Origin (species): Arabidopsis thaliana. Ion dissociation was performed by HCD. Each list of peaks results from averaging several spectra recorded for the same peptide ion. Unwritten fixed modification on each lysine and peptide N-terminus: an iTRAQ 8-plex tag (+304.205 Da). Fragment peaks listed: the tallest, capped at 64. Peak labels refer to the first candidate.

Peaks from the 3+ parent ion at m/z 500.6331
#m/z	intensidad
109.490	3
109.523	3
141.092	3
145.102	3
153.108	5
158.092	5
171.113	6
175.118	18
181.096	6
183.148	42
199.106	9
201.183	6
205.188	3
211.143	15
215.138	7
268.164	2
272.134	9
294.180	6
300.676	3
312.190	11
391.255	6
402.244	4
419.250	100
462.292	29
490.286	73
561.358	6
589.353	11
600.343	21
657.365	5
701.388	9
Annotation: 175.118 is y1 +R | 402.244 is y3 +LN | 600.343 is y5 +PT | 300.676 is y5^2 | 701.388 is y6 +T | 419.250 is b1 +N | 490.286 is b2 +A | 589.353 is b3 +V | 158.092 is y1-NH3 | 272.134 is y2-NH3 | 391.255 is a1 | 462.292 is a2 | 561.358 is a3 | 171.113 is int AV | 181.096 is int TP-H2O | 183.148 is int PI-CO | 199.106 is int TP | 211.143 is int PI | 215.138 is int IT | 268.164 is int AVP | 294.180 is int PIT-H2O | 312.190 is int PIT
Rank 1: NAVPITPTLNR, confident, 99%
Modifications: only the fixed ones
Theoretical neutral mass: 1498.8774 Da